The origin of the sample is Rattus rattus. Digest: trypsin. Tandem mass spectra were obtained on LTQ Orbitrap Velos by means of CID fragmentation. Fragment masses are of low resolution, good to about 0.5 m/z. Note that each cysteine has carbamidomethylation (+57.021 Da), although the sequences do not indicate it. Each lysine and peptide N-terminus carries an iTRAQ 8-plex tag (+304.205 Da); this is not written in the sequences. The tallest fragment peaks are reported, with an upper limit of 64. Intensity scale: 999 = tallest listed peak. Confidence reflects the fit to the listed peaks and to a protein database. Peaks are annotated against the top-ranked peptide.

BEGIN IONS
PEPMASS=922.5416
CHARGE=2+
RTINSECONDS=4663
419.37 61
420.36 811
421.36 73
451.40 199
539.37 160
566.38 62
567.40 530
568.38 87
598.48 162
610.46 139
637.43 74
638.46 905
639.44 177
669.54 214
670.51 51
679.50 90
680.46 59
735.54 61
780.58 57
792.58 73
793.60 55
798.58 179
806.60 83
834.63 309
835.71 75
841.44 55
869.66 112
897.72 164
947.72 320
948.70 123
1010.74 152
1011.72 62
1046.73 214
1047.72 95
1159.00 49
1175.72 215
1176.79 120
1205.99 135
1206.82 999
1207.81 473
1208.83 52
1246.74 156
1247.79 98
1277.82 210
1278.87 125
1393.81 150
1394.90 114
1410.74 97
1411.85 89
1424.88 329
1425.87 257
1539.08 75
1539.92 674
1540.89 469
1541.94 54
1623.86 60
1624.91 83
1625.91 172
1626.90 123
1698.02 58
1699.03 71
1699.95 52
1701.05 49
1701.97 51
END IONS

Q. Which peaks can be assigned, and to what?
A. 451.40: y(1); 598.48: y(2); 669.54: y(3); 798.58: y(4); 897.72: y(5); 1010.74: y(6); 1206.82: y(8); 1277.82: y(9); 1424.88: y(10); 420.36: b(1); 567.40: b(2); 638.46: b(3); 735.54: b(4); 834.63: b(5); 947.72: b(6); 1046.73: b(7); 1175.72: b(8); 1246.74: b(9); 1393.81: b(10); 780.58: y(4)-H2O; 539.37: a(2); 610.46: a(3); 806.60: a(5); 421.36: b(1) iso1; 568.38: b(2) iso1; 639.44: b(3) iso1; 670.51: y(3) iso1; 835.71: b(5) iso1; 948.70: b(6) iso1; 1011.72: y(6) iso1; 1047.72: b(7) iso1; 1176.79: b(8) iso1; 1207.81: y(8) iso1; 1247.79: b(9) iso1; 1278.87: y(9) iso1; 1394.90: b(10) iso1; 1425.87: y(10) iso1

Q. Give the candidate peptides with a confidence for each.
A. DFAPVIVEAFK
Probability: 99%

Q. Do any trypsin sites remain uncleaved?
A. It has none.

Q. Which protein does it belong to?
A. Regulation of nuclear pre-mRNA domain-containing protein 1A (RGD1307374_predicted, A6J2K6, Rattus norvegicus), residues 185 to 195.

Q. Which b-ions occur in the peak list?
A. b1, b2, b3, b4, b5, b6, b7, b8, b9 and b10.